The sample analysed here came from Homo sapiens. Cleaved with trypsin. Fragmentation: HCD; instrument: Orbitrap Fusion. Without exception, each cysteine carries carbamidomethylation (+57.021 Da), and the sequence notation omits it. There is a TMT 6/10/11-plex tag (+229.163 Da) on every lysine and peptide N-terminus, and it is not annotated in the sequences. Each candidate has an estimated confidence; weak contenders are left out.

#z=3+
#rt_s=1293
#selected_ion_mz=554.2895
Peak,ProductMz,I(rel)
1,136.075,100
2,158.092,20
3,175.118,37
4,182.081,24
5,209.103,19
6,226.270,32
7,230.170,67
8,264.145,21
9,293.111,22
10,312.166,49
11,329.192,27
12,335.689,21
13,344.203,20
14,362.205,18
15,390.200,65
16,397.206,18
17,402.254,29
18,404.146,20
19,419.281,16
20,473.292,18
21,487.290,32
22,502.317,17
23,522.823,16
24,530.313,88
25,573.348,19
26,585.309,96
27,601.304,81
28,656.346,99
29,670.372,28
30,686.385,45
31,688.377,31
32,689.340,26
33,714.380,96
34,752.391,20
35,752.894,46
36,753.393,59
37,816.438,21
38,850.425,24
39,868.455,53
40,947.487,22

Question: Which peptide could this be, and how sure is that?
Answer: CPGGLPGHAGGAAPGR (0.99)

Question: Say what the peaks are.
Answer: 158.092 (y1-17), 175.118 (y1), 209.103 (internal-HA), 230.170 (whole tag), 312.166 (y3-17), 329.192 (y3), 362.205 (a1), 390.200 (b1), 397.206 (y9^2+), 585.309 (y7), 656.346 (y8), 686.385 (a5), 714.380 (b5), 850.425 (y10), 868.455 (b7), 947.487 (y11)

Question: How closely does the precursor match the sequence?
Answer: Calculated m/z 554.2895 implies an error of 0.0 ppm.

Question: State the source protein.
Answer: Tumor suppressor ARF (CDKN2A, Q8N726), residues 100 to 115.

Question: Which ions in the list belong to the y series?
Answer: y1, y3, y7, y8, y9, y10 and y11.